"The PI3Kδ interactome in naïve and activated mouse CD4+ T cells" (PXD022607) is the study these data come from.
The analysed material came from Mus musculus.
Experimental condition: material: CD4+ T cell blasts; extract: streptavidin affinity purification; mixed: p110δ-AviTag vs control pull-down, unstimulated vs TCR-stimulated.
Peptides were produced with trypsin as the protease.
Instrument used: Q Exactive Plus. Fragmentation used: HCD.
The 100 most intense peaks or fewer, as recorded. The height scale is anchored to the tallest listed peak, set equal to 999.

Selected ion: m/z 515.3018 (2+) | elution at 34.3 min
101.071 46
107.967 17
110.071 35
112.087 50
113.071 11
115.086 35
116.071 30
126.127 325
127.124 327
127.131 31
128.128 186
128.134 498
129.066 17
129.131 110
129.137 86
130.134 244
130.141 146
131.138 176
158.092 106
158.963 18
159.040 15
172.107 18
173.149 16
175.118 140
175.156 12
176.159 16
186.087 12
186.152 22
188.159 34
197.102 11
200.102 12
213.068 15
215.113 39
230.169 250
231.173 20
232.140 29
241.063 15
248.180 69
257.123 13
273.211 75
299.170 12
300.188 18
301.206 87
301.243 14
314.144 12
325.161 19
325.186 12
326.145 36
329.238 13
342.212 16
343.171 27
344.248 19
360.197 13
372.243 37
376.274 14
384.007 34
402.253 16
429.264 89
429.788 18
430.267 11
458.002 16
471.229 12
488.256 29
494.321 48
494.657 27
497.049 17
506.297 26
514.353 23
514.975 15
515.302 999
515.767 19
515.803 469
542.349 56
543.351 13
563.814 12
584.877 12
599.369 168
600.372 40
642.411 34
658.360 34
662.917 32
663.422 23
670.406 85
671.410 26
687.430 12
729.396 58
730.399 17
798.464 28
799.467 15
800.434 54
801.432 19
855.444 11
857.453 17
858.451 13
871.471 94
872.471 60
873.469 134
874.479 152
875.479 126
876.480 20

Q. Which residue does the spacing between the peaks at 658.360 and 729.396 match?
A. Between the peaks lies a gap of 71.036, matching alanine (A), for which the residue mass is 71.037.

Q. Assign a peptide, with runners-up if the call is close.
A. [+229.1629]-AAGLGAQGR
P(correct): 99%

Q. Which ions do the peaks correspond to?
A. 101.071 = imm Q; 112.087 = imm R-17; 126.127 = reporter; 127.124 = reporter; 127.131 = reporter; 128.128 = reporter; 128.134 = reporter; 129.131 = reporter; 129.137 = reporter; 130.134 = reporter; 130.141 = reporter; 131.138 = reporter; 158.092 = y1-17; 175.118 = y1; 215.113 = y2-17; 230.169 = intact tag; 231.173 = intact tag isotope; 232.140 = y2; 257.123 = int. GAQ; 273.211 = a1; 299.170 = int. AGLG; 301.206 = b1; 314.144 = int. GAQG; 343.171 = y3-17; 344.248 = a2; 360.197 = y3; 372.243 = b2; 429.264 = b3; 430.267 = b3 isotope; 471.229 = y5-17; 488.256 = y5; 506.297 = p-18^2+; 514.353 = a4; 515.302 = p^2+; 515.803 = p^2+ isotope; 542.349 = b4; 543.351 = b4 isotope; 599.369 = b5; 600.372 = b5 isotope; 642.411 = a6; 658.360 = y7; 670.406 = b6; 671.410 = b6 isotope; 729.396 = y8; 730.399 = y8 isotope; 798.464 = b7; 799.467 = b7 isotope

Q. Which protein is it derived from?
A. Inositol 1,4,5-trisphosphate-gated calcium channel ITPR3 (Itpr3, P70227), residues 332 to 340.

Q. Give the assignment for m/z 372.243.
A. The ion b2 accounts for m/z 372.243: the first 2 residues (AA), charge 1+.

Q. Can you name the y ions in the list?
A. y1, y2, y3, y5, y7 and y8.

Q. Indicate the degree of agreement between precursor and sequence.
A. The error is -3.8 ppm, given a calculated m/z of 515.3038.